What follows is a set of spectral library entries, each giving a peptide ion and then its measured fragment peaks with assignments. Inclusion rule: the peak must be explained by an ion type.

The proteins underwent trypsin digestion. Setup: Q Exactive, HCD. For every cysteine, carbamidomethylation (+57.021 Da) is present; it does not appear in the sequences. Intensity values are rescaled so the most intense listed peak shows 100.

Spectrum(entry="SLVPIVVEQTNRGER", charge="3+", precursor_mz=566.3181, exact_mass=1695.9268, masses=np.array([171.149, 173.128, 175.119, 183.149, 185.165, 197.128, 199.144, 201.123, 211.144, 213.160, 300.192, 310.212, 361.182, 409.281, 430.720, 466.588, 495.242, 544.776, 594.310, 650.852, 690.372, 690.869, 699.378, 715.347, 748.912, 843.406, 972.449, 1071.518, 1170.587]), heights=np.array([1, 43, 9, 24, 1, 2, 1, 43, 16, 1, 4, 7, 2, 2, 4, 11, 4, 13, 47, 17, 3, 4, 100, 1, 11, 2, 4, 3, 4]), ann=["VV-28 internal", "a2", "y1", "PI-28 internal", "LV-28 internal", "VP internal", "VV internal", "b2", "PI internal", "LV internal", "b3", "LVP internal", "y3", "VPIV internal", "y7^2+", "y12^3+", "y8^2+", "y9^2+", "y10^2+", "y11^2+", "y12-18^2+", "y12-17^2+", "y12^2+", "y6-17", "y13^2+", "y7-17", "y8-17", "y9-17", "y10-17"])
Confidence in the match: near certain, 99%